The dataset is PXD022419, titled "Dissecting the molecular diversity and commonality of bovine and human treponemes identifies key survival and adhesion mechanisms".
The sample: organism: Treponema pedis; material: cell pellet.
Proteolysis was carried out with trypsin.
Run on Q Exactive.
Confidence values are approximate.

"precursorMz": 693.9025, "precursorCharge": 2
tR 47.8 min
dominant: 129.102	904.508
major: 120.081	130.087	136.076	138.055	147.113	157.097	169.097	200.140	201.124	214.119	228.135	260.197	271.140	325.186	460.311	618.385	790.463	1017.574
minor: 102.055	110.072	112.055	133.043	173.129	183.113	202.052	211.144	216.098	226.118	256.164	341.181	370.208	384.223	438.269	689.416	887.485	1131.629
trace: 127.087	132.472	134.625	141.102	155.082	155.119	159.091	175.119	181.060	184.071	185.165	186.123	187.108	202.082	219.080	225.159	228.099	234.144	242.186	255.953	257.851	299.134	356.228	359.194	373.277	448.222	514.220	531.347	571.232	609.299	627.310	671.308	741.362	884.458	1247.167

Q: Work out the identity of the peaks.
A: y1 147.11, y2 260.20, y3 373.28, y4 460.31, y5 531.35, y6 618.39, y7 689.42, y8 790.46, y9 904.51, y10 1017.57, y11 1131.63, b2 157.10, b3 256.16, b4 370.21, y1-NH3 130.09, y2-H2O 242.19, y9-NH3 887.49, a2 129.10, int SL-CO 173.13, int SL-H2O 183.11, int VN-CO 186.12, int NL-CO 200.14, int SL 201.12, int VN 214.12, int NT 216.10, int NL 228.14, int GVN 271.14, int SASL 359.19, int GVNL 384.22

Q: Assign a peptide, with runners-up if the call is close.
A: VGVNLNTASASLLK
Certainty: 0.99
Other possibilities: none found

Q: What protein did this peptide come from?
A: RNA-binding transcriptional accessory protein (FUT82_00330, A0A0B7GXM5, Treponema phagedenis), residues 495 to 508 (shared; other genes: 2).

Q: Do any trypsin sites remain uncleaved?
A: Zero missed sites.

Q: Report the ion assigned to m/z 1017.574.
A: The peak at m/z 1017.574 is assigned to y10, which represents the last 10 residues (LNTASASLLK), charge 1+.

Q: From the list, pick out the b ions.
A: b2, b3 and b4.